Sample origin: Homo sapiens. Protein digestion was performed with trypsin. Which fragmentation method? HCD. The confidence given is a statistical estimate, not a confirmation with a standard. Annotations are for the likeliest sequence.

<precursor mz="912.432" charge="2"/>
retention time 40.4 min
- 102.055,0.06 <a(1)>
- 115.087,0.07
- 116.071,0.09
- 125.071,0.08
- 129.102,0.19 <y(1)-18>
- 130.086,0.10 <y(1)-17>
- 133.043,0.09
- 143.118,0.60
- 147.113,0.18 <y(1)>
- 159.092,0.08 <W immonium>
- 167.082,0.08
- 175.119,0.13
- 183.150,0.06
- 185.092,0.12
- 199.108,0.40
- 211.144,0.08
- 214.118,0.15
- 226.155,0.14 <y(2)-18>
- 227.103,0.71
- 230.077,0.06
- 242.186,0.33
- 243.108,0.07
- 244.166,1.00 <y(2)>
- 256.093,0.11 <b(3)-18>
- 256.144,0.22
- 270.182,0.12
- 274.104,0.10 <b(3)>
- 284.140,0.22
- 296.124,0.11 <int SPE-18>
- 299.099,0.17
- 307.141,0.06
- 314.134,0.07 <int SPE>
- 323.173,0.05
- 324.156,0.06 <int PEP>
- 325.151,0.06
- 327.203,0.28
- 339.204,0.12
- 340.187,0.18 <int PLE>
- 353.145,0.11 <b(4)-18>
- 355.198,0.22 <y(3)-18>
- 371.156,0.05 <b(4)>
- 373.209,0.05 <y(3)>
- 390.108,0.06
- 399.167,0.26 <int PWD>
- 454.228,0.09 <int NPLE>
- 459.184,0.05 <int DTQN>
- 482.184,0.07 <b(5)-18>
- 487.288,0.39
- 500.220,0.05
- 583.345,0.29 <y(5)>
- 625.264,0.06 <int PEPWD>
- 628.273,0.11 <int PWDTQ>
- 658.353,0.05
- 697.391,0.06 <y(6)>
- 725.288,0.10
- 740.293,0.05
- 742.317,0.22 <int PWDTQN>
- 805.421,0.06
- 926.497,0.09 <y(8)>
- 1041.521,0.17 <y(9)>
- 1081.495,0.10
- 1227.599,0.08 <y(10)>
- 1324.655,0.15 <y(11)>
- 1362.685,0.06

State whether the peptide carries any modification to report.
No modifications to list.

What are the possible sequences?
#1 EGSPEPWDTQNPLEPK	very strong